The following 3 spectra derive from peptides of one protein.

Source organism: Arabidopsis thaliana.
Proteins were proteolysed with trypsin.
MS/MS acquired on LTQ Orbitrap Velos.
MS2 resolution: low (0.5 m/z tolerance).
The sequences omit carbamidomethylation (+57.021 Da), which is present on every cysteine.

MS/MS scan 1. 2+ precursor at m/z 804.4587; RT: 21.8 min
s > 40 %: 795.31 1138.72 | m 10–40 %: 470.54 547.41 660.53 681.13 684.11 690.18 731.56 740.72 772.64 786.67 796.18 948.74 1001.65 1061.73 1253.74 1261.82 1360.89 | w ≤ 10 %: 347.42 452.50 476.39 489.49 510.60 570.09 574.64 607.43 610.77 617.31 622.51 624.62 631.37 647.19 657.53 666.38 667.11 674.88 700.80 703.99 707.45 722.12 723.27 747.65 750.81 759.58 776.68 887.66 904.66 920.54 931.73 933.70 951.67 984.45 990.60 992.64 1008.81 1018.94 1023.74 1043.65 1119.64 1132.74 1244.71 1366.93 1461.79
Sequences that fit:
* KILDHNNIIAEVTK | 0.99
Assigned peaks: 795.31 p-H2O 2+ | 1138.72 y10 | 740.72 y13 2+ | 684.11 y12 2+ | 681.13 b12 2+ | 1360.89 b12 | 1253.74 y11 | 1061.73 b9 | 1001.65 y9 | 1261.82 b11 | 731.56 b13 2+ or y13-H2O 2+ | 470.54 b4 | 547.41 y5 | 948.74 b8 | 660.53 y6 | 1132.74 b10 | 674.88 y12-H2O 2+ | 1366.93 y12 | 607.43 b5 | 1244.71 b11-NH3 | 887.66 y8 | 931.73 b8-NH3 | 570.09 y10 2+ | 476.39 y4 | 1043.65 b9-H2O | 452.50 b4-H2O | 347.42 y3

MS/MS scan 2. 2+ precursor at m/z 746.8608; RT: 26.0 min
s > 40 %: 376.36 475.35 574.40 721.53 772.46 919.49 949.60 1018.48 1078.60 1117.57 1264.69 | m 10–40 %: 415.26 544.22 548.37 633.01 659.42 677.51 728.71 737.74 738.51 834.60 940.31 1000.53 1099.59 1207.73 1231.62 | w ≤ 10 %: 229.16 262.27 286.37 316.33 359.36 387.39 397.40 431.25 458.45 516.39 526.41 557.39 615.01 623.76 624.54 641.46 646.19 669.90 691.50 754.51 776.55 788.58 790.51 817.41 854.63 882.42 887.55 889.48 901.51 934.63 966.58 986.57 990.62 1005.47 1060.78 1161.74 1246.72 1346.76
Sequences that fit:
* DIGEEDLFVVNDK | 0.99
Assigned peaks: 1264.69 y11 | 1018.48 b9 | 475.35 y4 | 721.53 y6 | 1117.57 b10 | 574.40 y5 | 1078.60 y9 | 376.36 y3 | 919.49 b8 | 949.60 y8 | 772.46 b7 | 633.01 y11 2+ | 737.74 p-H2O 2+ | 834.60 y7 | 544.22 b5 | 1000.53 b9-H2O | 659.42 b6 | 1099.59 b10-H2O | 1207.73 y10 | 1231.62 b11 | 415.26 b4 | 901.51 b8-H2O | 229.16 b2 | 641.46 b6-H2O | 754.51 b7-H2O | 262.27 y2 | 1346.76 b12 | 1246.72 y11-H2O | 526.41 b5-H2O | 990.62 a9 | 286.37 b3 | 557.39 y5-NH3 | 387.39 a4 | 397.40 b4-H2O | 516.39 a5

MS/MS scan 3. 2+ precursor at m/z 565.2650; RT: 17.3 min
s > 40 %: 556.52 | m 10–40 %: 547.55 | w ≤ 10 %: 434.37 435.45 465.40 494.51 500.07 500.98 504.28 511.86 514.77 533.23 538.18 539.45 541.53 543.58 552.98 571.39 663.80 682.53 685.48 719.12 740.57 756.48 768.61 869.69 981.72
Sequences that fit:
* EMIANHMQR | 0.99
Assigned peaks: 556.52 p-H2O 2+ | 756.48 y6 | 435.45 y7 2+ | 685.48 y5 | 434.37 y3

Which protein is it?
Cullin-3A (CUL3A, Q9ZVH4).

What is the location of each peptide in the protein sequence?
EMIANHMQR (258-266), DIGEEDLFVVNDK (617-629), KILDHNNIIAEVTK (679-692).

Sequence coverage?
Residues covered: 36; residues in the protein: 732; coverage: 5%.